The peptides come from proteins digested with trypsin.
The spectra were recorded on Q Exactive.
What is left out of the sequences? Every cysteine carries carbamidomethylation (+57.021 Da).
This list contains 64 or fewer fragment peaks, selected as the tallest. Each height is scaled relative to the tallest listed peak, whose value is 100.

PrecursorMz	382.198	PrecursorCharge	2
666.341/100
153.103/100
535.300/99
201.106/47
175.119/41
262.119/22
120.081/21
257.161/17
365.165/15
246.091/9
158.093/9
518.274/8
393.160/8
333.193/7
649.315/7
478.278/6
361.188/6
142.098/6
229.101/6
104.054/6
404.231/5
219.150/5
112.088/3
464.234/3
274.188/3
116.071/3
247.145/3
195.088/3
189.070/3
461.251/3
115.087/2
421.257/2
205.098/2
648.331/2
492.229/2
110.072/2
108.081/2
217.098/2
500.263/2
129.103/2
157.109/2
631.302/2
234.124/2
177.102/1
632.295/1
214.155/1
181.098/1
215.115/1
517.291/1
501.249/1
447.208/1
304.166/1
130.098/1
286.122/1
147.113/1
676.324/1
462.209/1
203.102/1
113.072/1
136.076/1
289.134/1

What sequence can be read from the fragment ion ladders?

Precursor m/z = 382.198, charge = 2+, neutral mass = 762.381 Da.

For the y series, read from the C-terminus and start from water plus a proton (19.018):
y1 175.119: +156.101 = R
y2 274.188: +99.069 = V
y3 421.257: +147.069 = F
y4 478.278: +57.021 = G
y5 535.300: +57.022 = G
y6 666.341: +131.041 = M
Whole peptide (MH+) minus the last y ion: 97.05 = P

Take a proton (1.007) as the start and read the b series from the N-terminus:
b2 229.101: +228.094 = tentatively D + L/I, or E + V, or M + P, or N + N, order unknown
b3 286.122: +57.021 = G

Assigned peptide PMGGFVR, theoretical mass 762.385 Da.

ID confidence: very high, 99%
Interpreted peaks:
| m/z | ion |
|---|---|
| 175.12 | y1 |
| 274.19 | y2 |
| 421.26 | y3 |
| 478.28 | y4 |
| 535.30 | y5 |
| 666.34 | y6 |
| 229.10 | b2 |
| 286.12 | b3 |
| 157.11 | y1-H2O |
| 158.09 | y1-NH3 |
| 257.16 | y2-NH3 |
| 404.23 | y3-NH3 |
| 461.25 | y4-NH3 |
| 518.27 | y5-NH3 |
| 649.32 | y6-NH3 |
| 201.11 | a2 |
| 177.10 | int(GF-CO) |
| 189.07 | int(MG) |
| 205.10 | int(GF) |
| 219.15 | int(FV-CO) |
| 246.09 | int(MGG) |
| 247.15 | int(FV) |
| 262.12 | int(GGF) |
| 304.17 | int(GFV) |
| 361.19 | int(GGFV) |
| 393.16 | int(MGGF) |
| 104.05 | immonium M |
| 112.09 | immonium R-NH3 |
| 120.08 | immonium F |